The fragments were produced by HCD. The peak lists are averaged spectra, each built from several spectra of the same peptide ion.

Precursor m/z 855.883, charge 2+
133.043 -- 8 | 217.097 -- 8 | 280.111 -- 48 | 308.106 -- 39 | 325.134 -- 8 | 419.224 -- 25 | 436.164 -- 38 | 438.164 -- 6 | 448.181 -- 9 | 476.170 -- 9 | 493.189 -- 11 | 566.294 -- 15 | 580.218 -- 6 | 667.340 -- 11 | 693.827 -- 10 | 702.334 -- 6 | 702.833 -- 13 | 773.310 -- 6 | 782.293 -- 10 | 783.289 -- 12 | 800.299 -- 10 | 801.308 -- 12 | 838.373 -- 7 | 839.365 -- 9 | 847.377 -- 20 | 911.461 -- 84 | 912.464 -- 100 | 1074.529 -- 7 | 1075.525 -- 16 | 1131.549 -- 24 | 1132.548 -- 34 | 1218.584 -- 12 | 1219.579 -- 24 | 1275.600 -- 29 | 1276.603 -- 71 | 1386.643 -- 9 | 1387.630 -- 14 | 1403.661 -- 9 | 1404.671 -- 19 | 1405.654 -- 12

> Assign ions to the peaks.
- y5, 419.224
- y6 +F, 566.294
- y7 +T, 667.340
- y9 +PF, 911.461
- y10 +Y, 1074.529
- y11 +G, 1131.549
- y12 +S, 1218.584
- y13 +G, 1275.600
- y14 +Q, 1403.661
- y14^2, 702.334
- b2 +C(cam)F, 308.106
- b3 +Q, 436.164
- b4 +G, 493.189
- b5 +S, 580.218
- b7 +GY, 800.299
- y14-17, 1386.643
- y14-17^2, 693.827
- b7-18, 782.293
- a1, 133.043
- a2, 280.111
- prec-17^2, 847.377
- y14-17 isotope, 1387.630

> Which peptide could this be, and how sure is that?
C(cam)FQGSGYPFTFGGGTK
Match confidence: 99%

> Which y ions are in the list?
y5, y6, y7, y9, y10, y11, y12, y13 and y14.

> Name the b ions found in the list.
b2, b3, b4, b5 and b7.

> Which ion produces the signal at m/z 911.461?
The signal at m/z 911.461 is annotated y9: the last 9 residues (PFTFGGGTK), charge 1+.